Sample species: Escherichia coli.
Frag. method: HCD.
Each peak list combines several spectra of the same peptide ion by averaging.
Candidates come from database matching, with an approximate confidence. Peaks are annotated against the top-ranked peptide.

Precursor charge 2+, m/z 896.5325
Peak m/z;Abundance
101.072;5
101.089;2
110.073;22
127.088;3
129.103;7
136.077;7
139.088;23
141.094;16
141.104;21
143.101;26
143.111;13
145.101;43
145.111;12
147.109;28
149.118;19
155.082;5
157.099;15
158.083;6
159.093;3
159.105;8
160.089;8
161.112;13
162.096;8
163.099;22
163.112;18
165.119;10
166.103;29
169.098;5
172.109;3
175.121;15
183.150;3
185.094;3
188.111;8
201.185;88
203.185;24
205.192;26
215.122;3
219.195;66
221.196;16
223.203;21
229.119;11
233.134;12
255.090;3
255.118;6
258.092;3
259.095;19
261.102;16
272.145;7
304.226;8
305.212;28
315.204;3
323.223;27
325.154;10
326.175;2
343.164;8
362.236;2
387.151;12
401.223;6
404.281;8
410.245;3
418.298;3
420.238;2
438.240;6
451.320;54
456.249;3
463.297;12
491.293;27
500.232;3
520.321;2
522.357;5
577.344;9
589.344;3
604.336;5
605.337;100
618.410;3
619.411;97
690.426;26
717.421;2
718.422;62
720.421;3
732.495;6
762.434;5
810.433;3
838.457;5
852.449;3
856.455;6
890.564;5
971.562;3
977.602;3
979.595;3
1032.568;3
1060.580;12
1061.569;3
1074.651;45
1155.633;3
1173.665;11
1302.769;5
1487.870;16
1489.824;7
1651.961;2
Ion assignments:
- immonium W, 159.093
- cleaved tag, 305.212
- internal PSGT, 343.164
- y1, 451.320
- internal PSGTI, 456.249
- a1, 463.297
- b1, 491.293
- y2, 522.357
- a2, 577.344
- b2, 605.337
- y3, 619.411
- a3, 690.426
- b3, 718.422
- y4, 732.495
- y6, 890.564
- y7, 977.602
- b7, 1060.580
- b7 isotope, 1061.569
- y8, 1074.651
- b8, 1173.665
Leading candidate: (+304.21)-WNIPSGTIPAK(+304.21), 99%
PTMs: an iTRAQ 8-plex tag on the N-terminus and an iTRAQ 8-plex tag on K11 | Monoisotopic mass: 1791.0504 Da | Intensity explained: 36% | Bond coverage: 9 of 10 | Protein match: Periplasmic nitrate reductase (napA, P33937) | Location: 446-456 | Organism: Escherichia coli